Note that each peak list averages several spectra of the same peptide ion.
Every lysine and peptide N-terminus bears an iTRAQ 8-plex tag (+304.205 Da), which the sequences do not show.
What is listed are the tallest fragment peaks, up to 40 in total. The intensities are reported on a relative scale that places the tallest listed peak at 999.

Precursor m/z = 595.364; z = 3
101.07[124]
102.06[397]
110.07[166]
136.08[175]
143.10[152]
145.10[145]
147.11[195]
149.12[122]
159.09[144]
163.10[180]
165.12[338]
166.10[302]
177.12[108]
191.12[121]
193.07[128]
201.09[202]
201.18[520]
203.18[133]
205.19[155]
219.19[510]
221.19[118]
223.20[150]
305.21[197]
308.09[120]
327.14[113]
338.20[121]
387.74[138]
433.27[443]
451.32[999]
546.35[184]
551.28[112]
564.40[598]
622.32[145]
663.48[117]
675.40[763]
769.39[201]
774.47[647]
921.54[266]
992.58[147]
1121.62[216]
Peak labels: 451.32 y1+ +K | 564.40 y2+ +L | 663.48 y3+ +V | 433.27 b1+ +Q | 546.35 b2+ +L | 675.40 b3+ +E | 774.47 b4+ +V | 921.54 b5+ +F | 992.58 b6+ +A | 1121.62 b7+ +E | 201.09 internal AE | 101.07 imm. Q | 102.06 imm. E | 305.21 cleaved tag
Plausible peptides:
#1 QLEVFAEVLK	0.99
Elemental formula: C69[13C]14H138N18[15N]2O22
Calculated mass: 1783.0705 Da
Matched intensity: 52%
Order taken from the database: none

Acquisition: The sample analysed here came from Escherichia coli. Fragmentation used: HCD.